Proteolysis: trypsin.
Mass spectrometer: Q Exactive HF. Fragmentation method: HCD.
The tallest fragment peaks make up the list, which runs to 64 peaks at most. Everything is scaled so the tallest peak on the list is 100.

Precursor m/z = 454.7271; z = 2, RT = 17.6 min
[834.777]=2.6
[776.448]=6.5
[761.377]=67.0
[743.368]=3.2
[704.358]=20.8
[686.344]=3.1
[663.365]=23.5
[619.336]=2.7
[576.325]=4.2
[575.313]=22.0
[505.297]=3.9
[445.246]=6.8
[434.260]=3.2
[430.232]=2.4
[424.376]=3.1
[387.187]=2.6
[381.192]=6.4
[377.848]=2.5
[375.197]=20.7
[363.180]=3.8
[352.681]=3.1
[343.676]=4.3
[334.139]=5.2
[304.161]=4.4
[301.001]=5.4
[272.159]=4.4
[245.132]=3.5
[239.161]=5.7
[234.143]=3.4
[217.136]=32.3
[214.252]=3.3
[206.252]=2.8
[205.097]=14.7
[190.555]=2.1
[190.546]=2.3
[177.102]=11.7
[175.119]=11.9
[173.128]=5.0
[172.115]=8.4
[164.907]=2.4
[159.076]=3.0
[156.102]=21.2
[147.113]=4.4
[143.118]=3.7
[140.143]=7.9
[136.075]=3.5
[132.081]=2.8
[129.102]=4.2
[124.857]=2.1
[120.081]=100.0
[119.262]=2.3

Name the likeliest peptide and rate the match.
- FGEK[Lactyl]AER - highly likely

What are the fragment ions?
120.081 [immonium F], 175.119 [y1], 177.102 [a2], 205.097 [b2], 272.159 [internal K[Lactyl]A], 304.161 [y2], 334.139 [b3], 343.676 [y5-H2O++], 352.681 [y5++], 375.197 [y3], 381.192 [y6++], 387.187 [internal GEK[Lactyl]], 575.313 [y4], 686.344 [y5-H2O], 704.358 [y5], 743.368 [y6-H2O], 761.377 [y6]

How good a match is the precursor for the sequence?
The theoretical value, m/z 454.7272, yields a relative error of -0.3 ppm.

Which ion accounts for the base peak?
That's immonium F at m/z 120.081, in other words the immonium ion of phenylalanine.

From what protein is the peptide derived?
Phenoloxidase 2 (LOC113205978, A0A6J1SG99, Frankliniella occidentalis), residues 79 to 85 (not unique: other genes encoding it, 3).